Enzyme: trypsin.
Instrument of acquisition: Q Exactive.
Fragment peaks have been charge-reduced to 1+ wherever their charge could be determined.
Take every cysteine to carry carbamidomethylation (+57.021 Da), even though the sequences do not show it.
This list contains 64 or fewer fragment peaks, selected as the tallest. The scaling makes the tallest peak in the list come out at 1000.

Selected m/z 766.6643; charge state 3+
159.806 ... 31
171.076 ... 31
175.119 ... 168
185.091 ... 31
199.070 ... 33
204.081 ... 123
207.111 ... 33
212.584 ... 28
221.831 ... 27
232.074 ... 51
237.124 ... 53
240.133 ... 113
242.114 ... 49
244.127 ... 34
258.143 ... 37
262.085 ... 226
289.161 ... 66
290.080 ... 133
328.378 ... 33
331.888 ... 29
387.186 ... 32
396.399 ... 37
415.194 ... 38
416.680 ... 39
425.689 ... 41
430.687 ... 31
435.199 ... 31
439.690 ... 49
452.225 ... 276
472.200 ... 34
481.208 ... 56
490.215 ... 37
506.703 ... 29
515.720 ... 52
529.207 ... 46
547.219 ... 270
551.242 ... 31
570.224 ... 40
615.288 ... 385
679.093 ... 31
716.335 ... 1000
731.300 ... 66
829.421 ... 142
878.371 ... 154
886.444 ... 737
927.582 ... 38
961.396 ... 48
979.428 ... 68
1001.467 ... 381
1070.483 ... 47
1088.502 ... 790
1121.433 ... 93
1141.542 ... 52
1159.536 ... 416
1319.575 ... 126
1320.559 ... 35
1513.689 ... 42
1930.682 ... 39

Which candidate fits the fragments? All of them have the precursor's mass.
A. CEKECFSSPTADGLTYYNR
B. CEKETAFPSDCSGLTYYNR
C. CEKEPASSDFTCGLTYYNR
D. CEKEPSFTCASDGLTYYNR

Option: D; peptide: CEKEPSFTCASDGLTYYNR. The b and y ions that match come to 10 for A, 9 for B, 9 for C and 19 for D.

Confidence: 0.99
Fragment annotation: 175.119 is y1, 185.091 is internal PS, 204.081 is internal CA-CO, 232.074 is internal CA, 240.133 is internal EK-H2O, 258.143 is internal EK, 262.085 is a2, 289.161 is y2, 290.080 is b2, 387.186 is internal EKE, 430.687 is b7-H2O^2, 435.199 is y3-NH3, 439.690 is b7^2, 452.225 is y3, 481.208 is b8-H2O^2, 490.215 is b8^2, 529.207 is b4-H2O, 547.219 is b4, 570.224 is b9^2, 615.288 is y4, 716.335 is y5, 731.300 is b6, 829.421 is y6, 878.371 is b7, 886.444 is y7, 979.428 is b8, 1001.467 is y8, 1070.483 is y9-H2O, 1088.502 is y9, 1121.433 is b9-H2O, 1159.536 is y10, 1319.575 is y11